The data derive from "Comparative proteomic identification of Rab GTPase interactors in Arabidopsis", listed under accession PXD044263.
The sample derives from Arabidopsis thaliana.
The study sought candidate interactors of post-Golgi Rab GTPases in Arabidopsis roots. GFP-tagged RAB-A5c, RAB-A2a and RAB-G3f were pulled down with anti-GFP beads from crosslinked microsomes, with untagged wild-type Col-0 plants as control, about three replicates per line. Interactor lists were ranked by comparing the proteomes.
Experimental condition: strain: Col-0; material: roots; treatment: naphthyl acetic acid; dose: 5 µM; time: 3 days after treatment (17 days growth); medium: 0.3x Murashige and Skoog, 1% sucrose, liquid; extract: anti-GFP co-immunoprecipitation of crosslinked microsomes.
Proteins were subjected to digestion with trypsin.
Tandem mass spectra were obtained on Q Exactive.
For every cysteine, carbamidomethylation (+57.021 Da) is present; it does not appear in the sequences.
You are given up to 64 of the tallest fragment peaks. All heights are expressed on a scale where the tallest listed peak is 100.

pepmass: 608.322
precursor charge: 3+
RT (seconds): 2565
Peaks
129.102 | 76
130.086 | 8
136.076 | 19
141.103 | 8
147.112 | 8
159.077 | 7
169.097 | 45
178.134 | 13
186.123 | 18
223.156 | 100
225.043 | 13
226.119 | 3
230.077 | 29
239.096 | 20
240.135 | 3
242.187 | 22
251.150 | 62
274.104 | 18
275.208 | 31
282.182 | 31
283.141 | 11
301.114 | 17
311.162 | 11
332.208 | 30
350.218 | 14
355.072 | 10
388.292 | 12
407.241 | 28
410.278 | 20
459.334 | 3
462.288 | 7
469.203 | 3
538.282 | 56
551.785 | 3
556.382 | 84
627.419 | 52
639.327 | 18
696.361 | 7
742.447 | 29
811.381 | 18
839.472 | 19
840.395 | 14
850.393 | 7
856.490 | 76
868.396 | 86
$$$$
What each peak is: {"a2": 223.156, "b9": 868.396, "y5": 556.382, "y1-H2O": 129.102, "y8": 856.490, "b2": 251.150, "b5": 538.282, "y6": 627.419, "internal-AP": 169.097, "internal-PAL": 282.182, "y2": 275.208, "b3-H2O": 332.208, "internal-ND": 230.077, "y7": 742.447, "b4": 407.241, "internal-LK": 242.187, "internal-PALK": 410.278, "y8-NH3": 839.472, "internal-TGD": 274.104, "b8": 811.381, "b6": 639.327, "internal-NDA": 301.114, "b3": 350.218, "y3": 388.292, "b6-H2O 2+": 311.162, "internal-AP-CO": 141.103, "y1": 147.112, "y1-NH3": 130.086, "internal-TG": 159.077, "b9-H2O": 850.393, "y4": 459.334, "internal-APA": 240.135}
Candidate peptides:
* HIVGMTGDGVNDAPALKK | confident
Mods: none; Molecular formula: C78H131N23O25S; Monoisotopic mass: 1821.9407 Da; Explained intensity: 88%; Bond coverage: 15 of 17; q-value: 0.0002; Residues whose order the peaks leave open: H1-I2, G7-D8